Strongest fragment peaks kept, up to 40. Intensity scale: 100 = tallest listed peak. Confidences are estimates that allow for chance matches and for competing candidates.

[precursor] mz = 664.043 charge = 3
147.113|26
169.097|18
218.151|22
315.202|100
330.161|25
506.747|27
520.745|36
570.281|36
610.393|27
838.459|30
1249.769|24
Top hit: IREDLM[Oxidation]EHVIKPVVPAK
Estimated probability: 90%
Competing matches: none
PTMs: oxidation on M6 | Elemental formula: C89H152N24O25S | Monoisotopic mass: 1989.1081 Da | Matched intensity: 79% | Bonds covered: 6 of 16 | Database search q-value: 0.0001 | From protein: S-adenosylmethionine synthase (METM, A8HYU5) | Protein positions: 209-225 | Taxon: Chlamydomonas reinhardtii | Precursor neutral mass: 1989.107 Da | Residues the ladder does not order: I1-H8, I10-K11, P12-V14
Fragment matches:
- 147.113: y1
- 218.151: y2
- 315.202: y3
- 610.393: y6
- 520.745: b8^2
- 570.281: b9^2
- 838.459: b14^2
- 169.097: internal PA

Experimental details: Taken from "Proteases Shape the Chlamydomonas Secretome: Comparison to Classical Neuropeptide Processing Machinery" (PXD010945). Origin (species): Chlamydomonas reinhardtii. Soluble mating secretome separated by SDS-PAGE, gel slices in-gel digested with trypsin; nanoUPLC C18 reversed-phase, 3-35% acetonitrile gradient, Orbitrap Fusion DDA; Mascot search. Sample details: material: soluble secretome of mating gametes; extract: SDS-PAGE gel slice, tryptic digest. Proteins were proteolysed with trypsin. Note that the instrument was Orbitrap Fusion.